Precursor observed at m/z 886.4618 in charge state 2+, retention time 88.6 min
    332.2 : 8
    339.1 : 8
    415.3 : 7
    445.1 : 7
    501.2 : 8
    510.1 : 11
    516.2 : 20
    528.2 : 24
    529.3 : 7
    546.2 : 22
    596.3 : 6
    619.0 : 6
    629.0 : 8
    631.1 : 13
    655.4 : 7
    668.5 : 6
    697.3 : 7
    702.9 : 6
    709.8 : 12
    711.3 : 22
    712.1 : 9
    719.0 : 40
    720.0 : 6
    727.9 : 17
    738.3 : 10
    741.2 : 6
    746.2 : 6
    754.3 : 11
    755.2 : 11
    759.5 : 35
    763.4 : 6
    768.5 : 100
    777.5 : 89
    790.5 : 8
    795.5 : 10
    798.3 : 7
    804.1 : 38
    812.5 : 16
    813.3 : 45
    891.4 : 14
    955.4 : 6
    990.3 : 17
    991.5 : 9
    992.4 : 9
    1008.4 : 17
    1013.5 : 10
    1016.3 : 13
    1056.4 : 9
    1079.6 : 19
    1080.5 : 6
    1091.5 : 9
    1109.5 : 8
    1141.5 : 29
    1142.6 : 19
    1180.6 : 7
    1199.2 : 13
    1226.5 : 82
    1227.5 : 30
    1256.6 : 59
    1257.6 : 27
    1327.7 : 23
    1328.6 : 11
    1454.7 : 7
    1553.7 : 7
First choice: SIMLTPLKEQDPTVAE (confidence 0.99)
Modified residues: none
Mass error: +1.0 ppm
Explained intensity: 64%
Cleavages seen: 9 of 15
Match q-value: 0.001
Protein: Probable serine hydroxymethyltransferase, cytosolic (SPAC24C9.12c, O13972)
Protein positions: 6-21
Organism: Schizosaccharomyces pombe
Neutral mass: 1770.909 Da
Stretches of unproven order: S1-M3, P6-L7, K8-E9, P12-T13, V14-A15
Peak assignments: {"332.2": "b3", "445.1": "b4", "516.2": "y5", "528.2": "b5-H2O", "529.3": "b5-H2O isotope", "546.2": "b5", "629.0": "b11++", "631.1": "y6", "655.4": "y12-H2O++", "719.0": "b13-H2O++", "727.9": "b13++", "738.3": "b7-H2O", "741.2": "y7-H2O", "768.5": "b14-H2O++", "777.5": "b14++ or y14-H2O++", "813.3": "b15++", "1013.5": "b9", "1016.3": "y9", "1141.5": "b10", "1142.6": "b10 isotope", "1226.5": "y11", "1227.5": "y11 isotope", "1256.6": "b11", "1257.6": "b11 isotope", "1327.7": "y12", "1328.6": "y12 isotope", "1454.7": "b13"}

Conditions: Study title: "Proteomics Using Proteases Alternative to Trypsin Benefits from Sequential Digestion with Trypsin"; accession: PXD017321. Biological source: Schizosaccharomyces pombe OY26. Recorded for this sample: strain: oy26; material: whole cell lysate; extract: in-gel digest with GluC. Digest: Glu-C. Spectra were acquired by CID fragmentation; the instrument was LTQ Orbitrap Elite. Fragment masses are of low resolution, good to about 0.5 m/z.